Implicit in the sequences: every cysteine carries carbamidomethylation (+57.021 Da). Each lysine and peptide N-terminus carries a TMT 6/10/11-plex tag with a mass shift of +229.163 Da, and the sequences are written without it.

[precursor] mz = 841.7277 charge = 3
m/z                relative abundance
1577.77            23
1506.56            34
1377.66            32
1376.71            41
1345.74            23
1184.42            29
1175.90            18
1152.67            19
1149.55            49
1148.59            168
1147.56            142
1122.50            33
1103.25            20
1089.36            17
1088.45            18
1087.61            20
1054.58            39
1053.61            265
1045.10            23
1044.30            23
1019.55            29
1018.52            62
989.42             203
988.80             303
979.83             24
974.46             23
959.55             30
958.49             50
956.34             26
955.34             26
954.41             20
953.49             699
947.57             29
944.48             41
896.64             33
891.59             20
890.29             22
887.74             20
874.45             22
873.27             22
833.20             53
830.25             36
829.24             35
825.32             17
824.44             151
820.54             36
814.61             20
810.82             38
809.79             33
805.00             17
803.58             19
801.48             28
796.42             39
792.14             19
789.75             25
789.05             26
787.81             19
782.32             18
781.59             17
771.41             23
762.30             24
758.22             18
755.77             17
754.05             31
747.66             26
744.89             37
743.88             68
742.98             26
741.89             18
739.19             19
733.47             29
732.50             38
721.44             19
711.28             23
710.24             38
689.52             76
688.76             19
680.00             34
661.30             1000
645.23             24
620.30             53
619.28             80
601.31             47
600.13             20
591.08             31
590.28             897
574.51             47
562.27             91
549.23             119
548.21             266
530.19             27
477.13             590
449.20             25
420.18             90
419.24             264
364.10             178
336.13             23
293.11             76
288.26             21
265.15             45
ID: ELECEQEPTCASQIAEPFR
Match probability: 0.99
PTMs: only the fixed ones; Theoretical neutral mass: 2522.1620 Da; Precursor error: -0.3 ppm; Matched intensity: 29%; Cleavages seen: 7 of 18; Protein's organism: Rattus norvegicus; Residues the ladder does not order: E1-E7, P8-T9, C10-A11, S12-Q13, P17-R19
Labelled peaks:
419.24: y3
548.21: y4
619.28: y5
732.50: y6
947.57: y8
590.28: y10++
1376.71: y12
1147.56: b7
1345.74: b9
988.80: b15++
420.18: y3 isotope
549.23: y4 isotope
1377.66: y12 isotope

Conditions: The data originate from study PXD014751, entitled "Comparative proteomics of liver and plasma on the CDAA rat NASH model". The biological source of the sample is Rattus norvegicus. The sample: strain: Han Wistar (RjHan:WI); time: 12 weeks on diet; diet: CDAA and CSAA animals mixed in one TMT plex. Protease used: trypsin. Instrument: Orbitrap Fusion Lumos, CID. Fragment tolerance: 0.5 m/z.